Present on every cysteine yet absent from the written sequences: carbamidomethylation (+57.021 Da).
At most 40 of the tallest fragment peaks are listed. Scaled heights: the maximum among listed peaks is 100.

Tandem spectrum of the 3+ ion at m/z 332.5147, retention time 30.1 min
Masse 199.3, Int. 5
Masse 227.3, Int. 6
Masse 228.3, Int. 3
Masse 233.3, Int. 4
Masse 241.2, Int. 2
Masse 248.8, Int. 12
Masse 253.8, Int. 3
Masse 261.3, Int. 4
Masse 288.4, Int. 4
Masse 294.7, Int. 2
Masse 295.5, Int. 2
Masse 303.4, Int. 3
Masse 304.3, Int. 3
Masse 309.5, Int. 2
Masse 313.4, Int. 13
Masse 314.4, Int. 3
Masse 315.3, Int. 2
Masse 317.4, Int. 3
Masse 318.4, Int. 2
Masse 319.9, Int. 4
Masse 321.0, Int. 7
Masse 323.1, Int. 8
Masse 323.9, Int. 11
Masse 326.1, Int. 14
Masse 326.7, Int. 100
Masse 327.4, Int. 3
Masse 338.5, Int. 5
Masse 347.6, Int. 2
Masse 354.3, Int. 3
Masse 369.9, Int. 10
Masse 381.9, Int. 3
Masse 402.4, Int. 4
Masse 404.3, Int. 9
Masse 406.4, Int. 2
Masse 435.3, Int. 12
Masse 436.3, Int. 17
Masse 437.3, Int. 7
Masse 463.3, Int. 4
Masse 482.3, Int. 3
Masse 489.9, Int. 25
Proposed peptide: QELEAHLR
Assignment confidence: likely
Precursor neutral mass: 994.522 Da
Fragment annotation:
m/z 248.8: y_4²⁺
m/z 313.4: y_5²⁺
m/z 369.9: y_6²⁺
m/z 326.7: p-H2O³⁺

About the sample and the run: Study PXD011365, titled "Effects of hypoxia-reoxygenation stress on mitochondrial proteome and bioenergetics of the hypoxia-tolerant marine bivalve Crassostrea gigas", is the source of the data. Sample: Magallana gigas. The sample: material: gill mitochondria; extract: phosphoprotein-enriched mitochondrial proteins. Proteins were cut into peptides with trypsin. Fragmented using CID. The fragment scans are low resolution (about ±0.5 m/z).